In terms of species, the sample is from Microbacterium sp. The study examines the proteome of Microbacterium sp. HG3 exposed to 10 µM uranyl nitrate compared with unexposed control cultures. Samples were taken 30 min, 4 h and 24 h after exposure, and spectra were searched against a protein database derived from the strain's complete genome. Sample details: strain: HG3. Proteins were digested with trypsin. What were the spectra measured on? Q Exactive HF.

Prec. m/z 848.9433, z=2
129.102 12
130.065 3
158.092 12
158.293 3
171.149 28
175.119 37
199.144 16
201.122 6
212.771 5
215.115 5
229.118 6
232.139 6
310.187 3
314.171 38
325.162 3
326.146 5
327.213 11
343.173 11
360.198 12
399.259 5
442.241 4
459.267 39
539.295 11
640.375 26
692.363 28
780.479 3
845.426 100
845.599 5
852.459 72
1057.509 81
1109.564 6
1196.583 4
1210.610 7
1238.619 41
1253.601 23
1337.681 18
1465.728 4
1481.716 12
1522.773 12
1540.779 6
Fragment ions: y1 +R = 175.119, y2 +G = 232.139, y3 +Q = 360.198, y4 +V = 459.267, y7 +AWE = 845.426, y9 +PD = 1057.509, y12(2+) +IGR = 692.363, b2 +VV = 199.144, b3 +D = 314.171, b6 +IGR = 640.375, b8 +PD = 852.459, b10 +AW = 1109.564, b11 +E = 1238.619, b12 +V = 1337.681, b13 +Q = 1465.728, b14 +G = 1522.773, y1-NH3 = 158.092, y2-NH3 = 215.115, y3-NH3 = 343.173, y4-NH3 = 442.241, y10-NH3 = 1196.583, y11-NH3 = 1253.601, y13-NH3 = 1481.716, a2 = 171.149, int. DI-CO = 201.122, int. DI = 229.118, int. IGR = 327.213
Sequence: VVDIGRPDAWEVQGR [confident, 99%]
Modified residues: none
Theoretical neutral mass: 1695.8693 Da
Share of listed intensity explained: 90%
Bond coverage: 9 of 14
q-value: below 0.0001
Neutral mass: 1695.872 Da
Order taken from the database: I4-R6, P7-D8, A9-W10